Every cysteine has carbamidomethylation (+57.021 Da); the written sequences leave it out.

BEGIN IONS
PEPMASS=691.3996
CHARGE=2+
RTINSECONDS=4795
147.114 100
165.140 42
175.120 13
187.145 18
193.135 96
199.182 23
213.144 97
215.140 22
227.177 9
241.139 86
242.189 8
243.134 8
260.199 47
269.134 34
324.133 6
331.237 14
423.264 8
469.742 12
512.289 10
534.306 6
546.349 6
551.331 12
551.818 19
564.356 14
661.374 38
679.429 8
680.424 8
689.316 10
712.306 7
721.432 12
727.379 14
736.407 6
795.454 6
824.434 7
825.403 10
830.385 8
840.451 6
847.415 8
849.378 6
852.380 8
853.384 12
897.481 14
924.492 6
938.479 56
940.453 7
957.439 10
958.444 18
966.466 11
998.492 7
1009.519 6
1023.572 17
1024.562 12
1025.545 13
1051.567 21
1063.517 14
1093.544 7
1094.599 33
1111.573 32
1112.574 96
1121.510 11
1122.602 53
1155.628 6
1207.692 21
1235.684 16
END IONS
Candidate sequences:
#1 LIYRN(+0.98)YNLALK - low
#2 IIYRN(+0.98)YNLALK - low
Neutral mass: 1380.785 Da
Matched peaks, assuming the first: 147.114 [y1]; 199.182 [a2]; 227.177 [b2]; 242.189 [y2-H2O]; 260.199 [y2]; 331.237 [y3]; 469.742 [b7(2+)]; 546.349 [b4]; 661.374 [b5]; 721.432 [y6]; 824.434 [b6]; 938.479 [b7]; 1023.572 [a8]; 1051.567 [b8]; 1122.602 [b9]; 1155.628 [y9]; 1207.692 [a10]; 1235.684 [b10]

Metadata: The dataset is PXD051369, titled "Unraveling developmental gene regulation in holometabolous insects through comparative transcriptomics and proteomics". Source species: Bombyx mori. Conditions of this sample: material: whole animal; time: egg, freshly laid (white); stage: egg. For digestion, trypsin was used. The measurements used Orbitrap Exploris 480 as the mass spectrometer and HCD for fragmentation.